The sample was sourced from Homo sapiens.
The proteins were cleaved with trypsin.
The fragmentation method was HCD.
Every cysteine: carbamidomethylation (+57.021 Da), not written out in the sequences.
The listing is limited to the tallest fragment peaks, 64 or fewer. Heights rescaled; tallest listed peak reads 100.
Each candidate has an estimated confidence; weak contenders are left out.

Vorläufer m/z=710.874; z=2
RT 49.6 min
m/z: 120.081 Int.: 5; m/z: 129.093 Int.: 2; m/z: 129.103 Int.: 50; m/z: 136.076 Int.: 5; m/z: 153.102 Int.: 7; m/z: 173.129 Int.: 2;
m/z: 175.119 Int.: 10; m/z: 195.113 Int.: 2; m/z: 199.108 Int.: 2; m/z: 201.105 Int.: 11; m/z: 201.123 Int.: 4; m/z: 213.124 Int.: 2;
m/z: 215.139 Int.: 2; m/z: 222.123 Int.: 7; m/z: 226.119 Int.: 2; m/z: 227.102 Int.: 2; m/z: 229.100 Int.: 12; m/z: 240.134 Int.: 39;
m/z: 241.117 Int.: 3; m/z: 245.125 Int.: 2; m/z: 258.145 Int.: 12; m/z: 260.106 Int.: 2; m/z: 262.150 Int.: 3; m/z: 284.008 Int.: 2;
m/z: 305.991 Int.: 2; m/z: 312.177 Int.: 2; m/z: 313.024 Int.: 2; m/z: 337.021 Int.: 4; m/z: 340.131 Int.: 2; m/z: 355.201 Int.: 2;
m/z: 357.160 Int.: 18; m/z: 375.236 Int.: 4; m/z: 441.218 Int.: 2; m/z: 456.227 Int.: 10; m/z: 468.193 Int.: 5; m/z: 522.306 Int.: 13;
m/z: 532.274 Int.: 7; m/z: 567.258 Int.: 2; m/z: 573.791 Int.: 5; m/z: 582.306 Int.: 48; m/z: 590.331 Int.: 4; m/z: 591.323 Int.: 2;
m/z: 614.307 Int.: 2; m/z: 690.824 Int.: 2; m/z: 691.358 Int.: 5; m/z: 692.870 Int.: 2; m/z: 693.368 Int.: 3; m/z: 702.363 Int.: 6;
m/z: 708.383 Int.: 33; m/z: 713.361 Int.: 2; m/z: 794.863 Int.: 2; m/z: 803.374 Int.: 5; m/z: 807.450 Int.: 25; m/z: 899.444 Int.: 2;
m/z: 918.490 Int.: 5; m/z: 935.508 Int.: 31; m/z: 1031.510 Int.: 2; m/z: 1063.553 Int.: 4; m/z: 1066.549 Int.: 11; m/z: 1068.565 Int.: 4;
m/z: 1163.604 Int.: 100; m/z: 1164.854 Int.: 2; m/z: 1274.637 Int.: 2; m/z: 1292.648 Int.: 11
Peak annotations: immonium F = 120.081, internal LS-CO = 173.129, y(1) = 175.119, internal EP-CO = 199.108, internal PM-CO = 201.105, internal LS = 201.123, internal EP = 227.102, internal PM = 229.100, b(2)-H2O = 240.134, b(2)-NH3 = 241.117, y(2)-NH3 = 245.125, b(2) = 258.145, internal MQ = 260.106, y(2) = 262.150, b(3) = 355.201, internal PMQ = 357.160, y(3) = 375.236, b(7)-H2O 2+ = 441.218, internal PMQV = 456.227, y(4) = 522.306, y(9)-NH3 2+ = 573.791, y(9) 2+ = 582.306, y(5)-NH3 = 691.358, precursor-NH3 2+ = 702.363, y(5) = 708.383, b(6) = 713.361, y(6) = 807.450, b(7) = 899.444, y(7)-NH3 = 918.490, y(7) = 935.508, y(8) = 1066.549, y(9) = 1163.604, y(10)-H2O = 1274.637, y(10) = 1292.648
ID: KEPMQVWFLSR
ID confidence: very high
Modified residues: none; Calculated mass: 1419.7333 Da; Explained intensity: 76%; Bonds covered: 10 of 10; Source protein: Guanylate cyclase soluble subunit beta-1 (GUCY1B1, Q02153); Position in protein: 596-606; Organism: Homo sapiens; Order taken from the database: none